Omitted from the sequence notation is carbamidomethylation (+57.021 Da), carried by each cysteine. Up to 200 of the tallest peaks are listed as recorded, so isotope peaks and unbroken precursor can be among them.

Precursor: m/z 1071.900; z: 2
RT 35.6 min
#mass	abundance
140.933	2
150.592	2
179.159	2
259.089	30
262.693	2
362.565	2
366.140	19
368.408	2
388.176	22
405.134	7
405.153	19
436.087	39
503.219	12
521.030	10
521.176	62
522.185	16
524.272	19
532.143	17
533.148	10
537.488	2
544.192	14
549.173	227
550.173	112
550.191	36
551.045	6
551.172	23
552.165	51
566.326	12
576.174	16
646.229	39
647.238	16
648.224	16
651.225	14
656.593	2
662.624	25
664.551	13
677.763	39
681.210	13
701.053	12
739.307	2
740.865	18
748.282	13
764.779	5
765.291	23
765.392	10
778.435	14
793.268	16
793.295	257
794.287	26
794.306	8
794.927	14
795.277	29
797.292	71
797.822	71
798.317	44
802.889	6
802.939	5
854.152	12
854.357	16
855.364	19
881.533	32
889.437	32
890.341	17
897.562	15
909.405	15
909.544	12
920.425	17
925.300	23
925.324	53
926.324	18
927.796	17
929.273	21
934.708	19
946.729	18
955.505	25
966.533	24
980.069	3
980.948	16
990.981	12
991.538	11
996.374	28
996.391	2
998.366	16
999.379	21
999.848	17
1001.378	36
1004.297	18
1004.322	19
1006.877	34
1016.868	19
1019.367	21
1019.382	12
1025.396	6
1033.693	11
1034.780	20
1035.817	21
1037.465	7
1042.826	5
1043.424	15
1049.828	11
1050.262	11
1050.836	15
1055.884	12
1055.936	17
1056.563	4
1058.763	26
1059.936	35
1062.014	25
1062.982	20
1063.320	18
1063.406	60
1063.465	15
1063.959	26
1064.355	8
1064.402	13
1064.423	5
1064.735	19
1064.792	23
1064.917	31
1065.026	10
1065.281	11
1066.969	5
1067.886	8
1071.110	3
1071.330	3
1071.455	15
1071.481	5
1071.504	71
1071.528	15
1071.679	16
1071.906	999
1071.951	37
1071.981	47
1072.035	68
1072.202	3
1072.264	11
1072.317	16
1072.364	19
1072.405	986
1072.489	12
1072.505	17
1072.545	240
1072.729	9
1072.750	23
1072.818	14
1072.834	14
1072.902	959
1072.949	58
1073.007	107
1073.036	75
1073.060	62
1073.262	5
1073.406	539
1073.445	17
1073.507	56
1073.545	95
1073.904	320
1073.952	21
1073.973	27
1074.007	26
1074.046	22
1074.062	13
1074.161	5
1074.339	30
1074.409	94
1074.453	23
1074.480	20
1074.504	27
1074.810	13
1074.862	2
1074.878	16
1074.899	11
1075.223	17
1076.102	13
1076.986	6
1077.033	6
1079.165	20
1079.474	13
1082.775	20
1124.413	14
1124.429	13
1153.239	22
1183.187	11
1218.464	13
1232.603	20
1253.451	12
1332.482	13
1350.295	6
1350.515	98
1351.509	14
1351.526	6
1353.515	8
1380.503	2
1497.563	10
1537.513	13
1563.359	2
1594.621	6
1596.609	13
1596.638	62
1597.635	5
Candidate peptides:
1) CCDLPFPEQACCAEEEK (prob. 99%)
Modified residues: only the fixed ones | Elemental formula: C86H131N23O33S4 | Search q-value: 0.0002 | Precursor neutral mass: 2141.785 Da | Stretches of unproven order: C1-D3, C12-K17
Fragment assignments:
| m/z | ion |
|---|---|
| 388.176 | y3-NH3 |
| 436.087 | b3 |
| 521.176 | a4 |
| 549.173 | b4 |
| 550.173 | b4 isotope |
| 551.172 | b4 2nd isotope |
| 646.229 | b5 |
| 647.238 | b5 isotope |
| 748.282 | y6-NH3 |
| 765.291 | y6 |
| 793.295 | b6 |
| 797.822 | y13++ |
| 798.317 | y13++ isotope |
| 854.357 | y14++ |
| 890.341 | b7 |
| 925.324 | y7 |
| 926.324 | y7 isotope |
| 996.374 | y8 |
| 1001.378 | b8-H2O |
| 1019.382 | b8 |
| 1063.406 | parent-NH3++ |
| 1071.906 | parent++ |
| 1124.429 | y9 |
| 1218.464 | b10 |
| 1253.451 | y10 |
| 1332.482 | y11-H2O |
| 1350.515 | y11 |
| 1351.509 | y11 isotope |
| 1351.526 | y11 isotope |
| 1497.563 | y12 |
| 1594.621 | y13 |

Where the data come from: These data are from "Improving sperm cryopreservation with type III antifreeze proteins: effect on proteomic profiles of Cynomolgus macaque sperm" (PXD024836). The sample: organism: Macaca fascicularis; material: sperm. Protease for the digest: trypsin. The mass spectrometer was timsTOF Pro.